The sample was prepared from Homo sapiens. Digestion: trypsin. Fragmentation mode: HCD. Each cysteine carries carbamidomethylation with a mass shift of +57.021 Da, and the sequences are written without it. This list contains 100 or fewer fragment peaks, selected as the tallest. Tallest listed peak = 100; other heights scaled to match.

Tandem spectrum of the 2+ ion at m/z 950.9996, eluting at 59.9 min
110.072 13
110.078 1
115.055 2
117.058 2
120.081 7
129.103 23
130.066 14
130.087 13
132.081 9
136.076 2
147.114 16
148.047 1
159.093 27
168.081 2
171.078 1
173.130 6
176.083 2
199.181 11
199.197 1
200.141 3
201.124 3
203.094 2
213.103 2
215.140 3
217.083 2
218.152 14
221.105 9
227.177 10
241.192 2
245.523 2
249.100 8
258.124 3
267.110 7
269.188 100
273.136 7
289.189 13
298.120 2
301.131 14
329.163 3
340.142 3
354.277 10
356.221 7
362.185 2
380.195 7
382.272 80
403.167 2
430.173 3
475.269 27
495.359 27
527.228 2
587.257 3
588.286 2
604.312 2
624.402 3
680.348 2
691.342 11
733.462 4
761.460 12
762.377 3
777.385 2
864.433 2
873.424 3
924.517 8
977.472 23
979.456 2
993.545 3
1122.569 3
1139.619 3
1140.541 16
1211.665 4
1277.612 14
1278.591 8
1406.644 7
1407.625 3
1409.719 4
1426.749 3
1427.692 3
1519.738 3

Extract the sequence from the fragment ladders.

The precursor has m/z 950.9996 and charge 2+, which gives a neutral mass of 1899.985 Da.

y fragments, read from the C-terminus, starting with one water and one proton (19.018):
y1 147.114: +128.096 = K
y2 218.152: +71.038 = A
y3 289.189: +71.037 = A
y4 475.269: +186.080 = W
y5 604.312: +129.043 = E
y6 691.342: +87.030 = S
y7 762.377: +71.035 = A
y9 977.472: +215.095 = a gap consistent with N + T, or Q + S
y10 1140.541: +163.069 = Y
y11 1277.612: +137.071 = H
y12 1406.644: +129.032 = E
y13 1519.738: +113.094 = L/I
Step from the final y ion to the whole peptide (MH+): 381.25 = an unassigned stretch

b ions read from the N-terminal end; the starting point is a proton (1.007):
b 269.188: +268.181 = an unassigned stretch
b 382.272: +113.084 = L/I
b 495.359: +113.087 = L/I
b 624.402: +129.043 = E
b 761.460: +137.058 = H
b 924.517: +163.057 = Y
b 1139.619: +215.102 = a gap consistent with N + T, or Q + S

From these steps alone: <gap 268.181>LLEHY<gap 215.102>ASEWAAK. Mass does not tell L from I, so L stands for either.

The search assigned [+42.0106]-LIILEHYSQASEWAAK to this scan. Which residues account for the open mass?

268.181: [+42.0106]-LI, 268.179 by calculation
215.102: SQ, 215.091 by calculation
Its calculated mass is 1899.973 Da, and the precursor gives 1899.985.

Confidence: very strong
Explained peaks: 147.114 -> y1 +K, 218.152 -> y2 +A, 289.189 -> y3 +A, 475.269 -> y4 +W, 604.312 -> y5 +E, 691.342 -> y6 +S, 762.377 -> y7 +A, 977.472 -> y9 +SQ, 1140.541 -> y10 +Y, 1277.612 -> y11 +H, 1406.644 -> y12 +E, 1519.738 -> y13 +L, 269.188 -> b2 +[+42.0106]-LI, 382.272 -> b3 +I, 495.359 -> b4 +L, 624.402 -> b5 +E, 761.460 -> b6 +H, 924.517 -> b7 +Y, 1139.619 -> b9 +SQ, 129.103 -> y1-H2O, 130.087 -> y1-NH3, 200.141 -> y2-H2O, 201.124 -> y2-NH3, 873.424 -> y8-NH3, 993.545 -> b8-H2O, 1409.719 -> b12-NH3, 241.192 -> a2, 354.277 -> a3, 733.462 -> a6, 199.181 -> int II-CO, 217.083 -> int SE, 227.177 -> int II, 249.100 -> int EH-H2O, 258.124 -> int WA, 267.110 -> int EH, 273.136 -> int HY-CO, 301.131 -> int HY, 329.163 -> int WAA, 356.221 -> int ILE, 362.185 -> int LEH-H2O, 380.195 -> int LEH, 403.167 -> int SEW, 430.173 -> int EHY, 110.072 -> imm. H, 136.076 -> imm. Y, 159.093 -> imm. W